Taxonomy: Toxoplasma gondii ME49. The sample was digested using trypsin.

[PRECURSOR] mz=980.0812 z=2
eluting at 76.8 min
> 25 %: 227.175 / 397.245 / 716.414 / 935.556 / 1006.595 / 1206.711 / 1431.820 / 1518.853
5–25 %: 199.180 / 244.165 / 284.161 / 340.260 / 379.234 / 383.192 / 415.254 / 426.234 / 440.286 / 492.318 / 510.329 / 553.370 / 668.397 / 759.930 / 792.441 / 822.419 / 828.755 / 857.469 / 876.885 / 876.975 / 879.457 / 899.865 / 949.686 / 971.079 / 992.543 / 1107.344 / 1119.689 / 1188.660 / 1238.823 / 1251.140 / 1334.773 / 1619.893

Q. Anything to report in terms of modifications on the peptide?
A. No modification to report.

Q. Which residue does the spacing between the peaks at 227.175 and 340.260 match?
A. Gap of 113.085 observed, consistent with residue mass 113.084 for leucine or isoleucine (L/I).

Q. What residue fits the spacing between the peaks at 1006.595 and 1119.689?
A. The step is 113.094; leucine or isoleucine (L/I) has residue mass 113.084 and matches it.

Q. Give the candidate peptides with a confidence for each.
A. ILLTSPGASIAPAVDLPVPK (0.99)

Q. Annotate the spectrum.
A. 244.165 is y2 +PK, 440.286 is y4 +PV, 553.370 is y5 +L, 668.397 is y6 +D, 935.556 is y9 +PAV, 1006.595 is y10 +A, 1119.689 is y11 +I, 1206.711 is y12 +S, 1334.773 is y14 +GA, 1431.820 is y15 +P, 716.414 is y15++, 1518.853 is y16 +S, 759.930 is y16++, 1619.893 is y17 +T, 227.175 is b2 +IL, 340.260 is b3 +L, 510.329 is b5-H2O, 199.180 is a2, 971.079 is precursor-H2O++, 383.192 is int(PAVD), 415.254 is int(LLTS), 426.234 is int(PGASI)